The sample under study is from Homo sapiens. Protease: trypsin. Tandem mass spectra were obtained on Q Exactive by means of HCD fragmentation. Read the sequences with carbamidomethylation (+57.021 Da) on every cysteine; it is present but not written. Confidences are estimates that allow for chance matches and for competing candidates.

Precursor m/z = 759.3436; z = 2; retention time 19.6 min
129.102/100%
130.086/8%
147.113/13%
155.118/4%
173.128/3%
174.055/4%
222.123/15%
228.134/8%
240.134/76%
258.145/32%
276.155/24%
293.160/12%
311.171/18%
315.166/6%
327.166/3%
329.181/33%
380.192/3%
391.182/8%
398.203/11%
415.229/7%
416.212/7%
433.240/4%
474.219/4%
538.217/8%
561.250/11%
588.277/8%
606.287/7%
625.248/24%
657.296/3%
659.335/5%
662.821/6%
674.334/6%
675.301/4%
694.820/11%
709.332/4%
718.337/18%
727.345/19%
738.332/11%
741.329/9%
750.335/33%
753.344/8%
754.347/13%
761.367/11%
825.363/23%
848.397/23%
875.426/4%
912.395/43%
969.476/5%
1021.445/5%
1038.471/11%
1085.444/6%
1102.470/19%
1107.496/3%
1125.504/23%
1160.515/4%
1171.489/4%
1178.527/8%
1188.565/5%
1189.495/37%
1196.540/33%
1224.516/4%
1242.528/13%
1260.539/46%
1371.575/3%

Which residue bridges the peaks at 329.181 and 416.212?
The separation is 87.031, consistent with serine (S) at residue mass 87.032.

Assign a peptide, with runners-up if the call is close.
EKASW[Trp->Kynurenin]SSLSM[Oxidation]DEK
P(correct): 0.90

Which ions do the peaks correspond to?
147.11 y(1) +K | 276.16 y(2) +E | 391.18 y(3) +D | 538.22 y(4) +M[Oxidation] | 625.25 y(5) +S | 738.33 y(6) +L | 825.36 y(7) +S | 912.40 y(8) +S | 1102.47 y(9) +W[Trp->Kynurenin] | 1189.50 y(10) +S | 1260.54 y(11) +A | 694.82 y(12)++ +K | 258.15 b(2) +EK | 329.18 b(3) +A | 416.21 b(4) +S | 606.29 b(5) +W[Trp->Kynurenin] | 1242.53 b(11) | 1371.58 b(12) +E | 129.10 y(1)-H2O | 130.09 y(1)-NH3 | 474.22 y(4)-CH4SO | 561.25 y(5)-CH4SO | 674.33 y(6)-CH4SO | 761.37 y(7)-CH4SO | 848.40 y(8)-CH4SO | 1038.47 y(9)-CH4SO | 1085.44 y(9)-NH3 | 1125.50 y(10)-CH4SO | 1171.49 y(10)-H2O | 1196.54 y(11)-CH4SO | 662.82 y(12)-CH4SO++ | 240.13 b(2)-H2O | 311.17 b(3)-H2O | 398.20 b(4)-H2O | 588.28 b(5)-H2O | 675.30 b(6)-H2O | 875.43 b(8)-H2O | 1178.53 b(11)-CH4SO | 1224.52 b(11)-H2O | 727.35 p-CH4SO++ | 750.34 p-H2O++

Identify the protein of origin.
Cytochrome c oxidase subunit 4 isoform 1, mitochondrial (COX4I1, P13073), residues 66 to 78.

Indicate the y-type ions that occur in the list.
y1, y2, y3, y4, y5, y6, y7, y8, y9, y10, y11 and y12.